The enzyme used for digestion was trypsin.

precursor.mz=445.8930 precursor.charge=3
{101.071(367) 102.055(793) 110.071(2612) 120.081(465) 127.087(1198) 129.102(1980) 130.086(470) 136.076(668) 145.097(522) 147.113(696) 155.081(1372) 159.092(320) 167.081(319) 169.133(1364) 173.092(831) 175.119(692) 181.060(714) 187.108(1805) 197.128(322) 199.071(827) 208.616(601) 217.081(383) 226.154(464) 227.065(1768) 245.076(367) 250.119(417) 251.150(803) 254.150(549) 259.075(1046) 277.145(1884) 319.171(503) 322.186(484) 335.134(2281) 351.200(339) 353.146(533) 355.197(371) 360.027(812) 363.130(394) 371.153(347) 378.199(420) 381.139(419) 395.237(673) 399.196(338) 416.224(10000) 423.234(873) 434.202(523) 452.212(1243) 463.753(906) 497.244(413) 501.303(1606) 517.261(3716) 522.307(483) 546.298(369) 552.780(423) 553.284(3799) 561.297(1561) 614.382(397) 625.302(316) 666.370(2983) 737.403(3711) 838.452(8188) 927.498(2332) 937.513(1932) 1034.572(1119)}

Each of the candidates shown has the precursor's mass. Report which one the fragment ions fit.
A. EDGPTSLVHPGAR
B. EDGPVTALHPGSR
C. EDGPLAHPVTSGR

Answer B: EDGPVTALHPGSR. Counting the matched b and y ions gives 6 for A, 13 for B and 7 for C.

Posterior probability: 0.99
Peak assignments:
m/z 175.119: y1
m/z 319.171: y3
m/z 416.224: y4
m/z 208.616: y4^2
m/z 553.284: y5
m/z 277.145: y5^2
m/z 666.370: y6
m/z 737.403: y7
m/z 838.452: y8
m/z 937.513: y9
m/z 1034.572: y10
m/z 546.298: y11^2
m/z 245.076: b2
m/z 399.196: y4-NH3
m/z 227.065: b2-H2O
m/z 381.139: b4-H2O
m/z 102.055: a1
m/z 217.081: a2
m/z 127.087: GP-CO internal
m/z 145.097: TA-CO internal
m/z 155.081: GP internal
m/z 169.133: PV-CO internal
m/z 173.092: TA internal
m/z 197.128: PV internal
m/z 251.150: LH internal
m/z 254.150: GPV internal
m/z 322.186: ALH internal
m/z 355.197: GPVT internal
m/z 423.234: TALH internal
m/z 110.071: imm(H)